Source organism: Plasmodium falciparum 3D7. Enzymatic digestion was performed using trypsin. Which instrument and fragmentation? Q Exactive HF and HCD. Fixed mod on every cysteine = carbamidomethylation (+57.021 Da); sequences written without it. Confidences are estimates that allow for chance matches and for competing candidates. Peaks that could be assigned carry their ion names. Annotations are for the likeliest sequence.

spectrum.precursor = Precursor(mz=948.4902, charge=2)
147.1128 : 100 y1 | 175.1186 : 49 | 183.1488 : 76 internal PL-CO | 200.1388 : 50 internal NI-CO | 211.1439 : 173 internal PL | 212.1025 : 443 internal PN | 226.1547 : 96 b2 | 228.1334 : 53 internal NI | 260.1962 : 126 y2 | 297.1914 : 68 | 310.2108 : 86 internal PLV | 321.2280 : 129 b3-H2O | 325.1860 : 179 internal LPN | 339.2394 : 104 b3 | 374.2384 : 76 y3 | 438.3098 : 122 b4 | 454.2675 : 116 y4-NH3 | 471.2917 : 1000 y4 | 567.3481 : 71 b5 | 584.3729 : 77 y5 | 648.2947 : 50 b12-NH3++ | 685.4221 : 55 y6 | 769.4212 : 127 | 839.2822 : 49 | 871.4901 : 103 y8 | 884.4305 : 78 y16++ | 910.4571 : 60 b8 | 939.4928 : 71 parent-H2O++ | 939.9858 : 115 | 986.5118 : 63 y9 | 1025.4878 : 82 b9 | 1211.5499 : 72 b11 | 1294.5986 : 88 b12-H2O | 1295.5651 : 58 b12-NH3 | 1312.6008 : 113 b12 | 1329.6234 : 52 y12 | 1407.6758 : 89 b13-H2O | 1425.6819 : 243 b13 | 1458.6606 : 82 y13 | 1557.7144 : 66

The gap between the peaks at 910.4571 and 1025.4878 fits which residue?
Delta = 115.0307; match: aspartate (D) (residue mass 115.0269).

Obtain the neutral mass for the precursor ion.
(m/z − 1.00728) × 2 = 1894.966 Da.

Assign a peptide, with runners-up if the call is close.
KPLVENNDDGETLPNIK
P(correct): 99%